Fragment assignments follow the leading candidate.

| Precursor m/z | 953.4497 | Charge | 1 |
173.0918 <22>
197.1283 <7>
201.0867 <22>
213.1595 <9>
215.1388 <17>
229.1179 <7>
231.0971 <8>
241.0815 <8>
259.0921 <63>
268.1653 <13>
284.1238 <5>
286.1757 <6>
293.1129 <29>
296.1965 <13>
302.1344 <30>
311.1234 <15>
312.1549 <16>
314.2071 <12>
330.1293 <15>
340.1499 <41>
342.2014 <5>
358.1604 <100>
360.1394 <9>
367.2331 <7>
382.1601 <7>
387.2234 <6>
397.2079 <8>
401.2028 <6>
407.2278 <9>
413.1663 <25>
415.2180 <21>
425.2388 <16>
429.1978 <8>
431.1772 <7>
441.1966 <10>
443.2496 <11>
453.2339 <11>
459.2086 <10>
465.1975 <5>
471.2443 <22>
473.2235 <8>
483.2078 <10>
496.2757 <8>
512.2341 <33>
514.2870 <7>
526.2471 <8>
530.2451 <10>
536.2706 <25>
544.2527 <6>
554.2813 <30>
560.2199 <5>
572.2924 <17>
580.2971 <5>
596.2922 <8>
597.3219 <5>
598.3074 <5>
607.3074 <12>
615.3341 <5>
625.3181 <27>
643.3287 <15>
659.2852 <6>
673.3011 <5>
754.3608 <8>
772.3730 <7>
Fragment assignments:
311.1234 y2 +EY
382.1601 y3 +A
483.2078 y4 +T
596.2922 y5 +L
259.0921 b2 +EE
358.1604 b3 +V
471.2443 b4 +L
572.2924 b5 +T
643.3287 b6 +A
772.3730 b7 +E
293.1129 y2-H2O
465.1975 y4-H2O
453.2339 b4-H2O
554.2813 b5-H2O
625.3181 b6-H2O
754.3608 b7-H2O
231.0971 a2
443.2496 a4
615.3341 a6
268.1653 int(LTA-H2O)
284.1238 int(TAE-H2O)
286.1757 int(LTA)
296.1965 int(VLT-H2O)
302.1344 int(TAE)
314.2071 int(VLT)
342.2014 int(EVL)
415.2180 int(LTAE)
Top hit: EEVLTAEY (confident, 99%)
Formula: C42H64N8O17; Precursor error: +3.7 ppm; Matched intensity: 54%; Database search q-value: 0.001; Neutral mass: 952.442 Da; Order not shown by the fragments: none

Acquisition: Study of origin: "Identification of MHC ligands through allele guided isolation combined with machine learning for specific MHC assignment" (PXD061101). Biological source: Homo sapiens. The study tests how the acetonitrile concentration used to elute MHC class I ligands from C18 cartridges changes which ligands are recovered, including modified peptides and allele-specific ligands. Immunoprecipitated MHC eluates from one cell line lysate were split and eluted with 5%, 20%, 35%, 50% acetonitrile or a sequential mix. The data also support a new MHC class I ligand prediction algorithm. Conditions of this sample: strain: LP-1; material: cell line MHC class I immunopeptides; extract: sequential acetonitrile elution (mix). No protease was used to prepare these peptides. MS instrument: Q Exactive | fragmentation: HCD.